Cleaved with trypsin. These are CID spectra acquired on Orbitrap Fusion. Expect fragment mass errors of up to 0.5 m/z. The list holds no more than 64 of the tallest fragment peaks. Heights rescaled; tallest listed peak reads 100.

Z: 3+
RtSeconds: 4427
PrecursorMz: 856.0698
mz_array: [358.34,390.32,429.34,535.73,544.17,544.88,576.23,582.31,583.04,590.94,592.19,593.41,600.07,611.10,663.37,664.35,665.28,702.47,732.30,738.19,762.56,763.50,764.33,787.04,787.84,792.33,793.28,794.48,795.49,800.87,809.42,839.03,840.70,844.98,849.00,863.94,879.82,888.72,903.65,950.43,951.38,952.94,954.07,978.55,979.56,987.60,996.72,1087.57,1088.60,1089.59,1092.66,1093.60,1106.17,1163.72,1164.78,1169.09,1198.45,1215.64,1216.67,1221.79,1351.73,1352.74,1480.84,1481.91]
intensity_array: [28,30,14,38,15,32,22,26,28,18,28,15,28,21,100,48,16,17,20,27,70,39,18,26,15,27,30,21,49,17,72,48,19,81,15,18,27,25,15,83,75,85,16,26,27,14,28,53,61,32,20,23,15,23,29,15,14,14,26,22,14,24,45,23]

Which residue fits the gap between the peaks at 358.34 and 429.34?
A difference of 71.00 is observed; it matches alanine (A), residue mass 71.04.

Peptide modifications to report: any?
Yes. What should be reported: a TMT 6/10/11-plex tag on the N-terminus.

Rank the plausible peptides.
* (tmt)-QAYAVSENAGMQHSAESWGTGR, 99%

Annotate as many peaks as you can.
663.37 (y6 or b4) | 950.43 (y9) | 762.56 (b5) | 1087.57 (y10) | 763.50 (b5 M+1) | 390.32 (y4) | 358.34 (b1) | 592.19 (b3) | 738.19 (y14++) | 792.33 (y7) | 978.55 (b7) | 1163.72 (b9) | 576.23 (y5) | 1092.66 (b8) | 702.47 (y13++) | 1215.64 (y11) | 429.34 (b2) | 1351.73 (b11)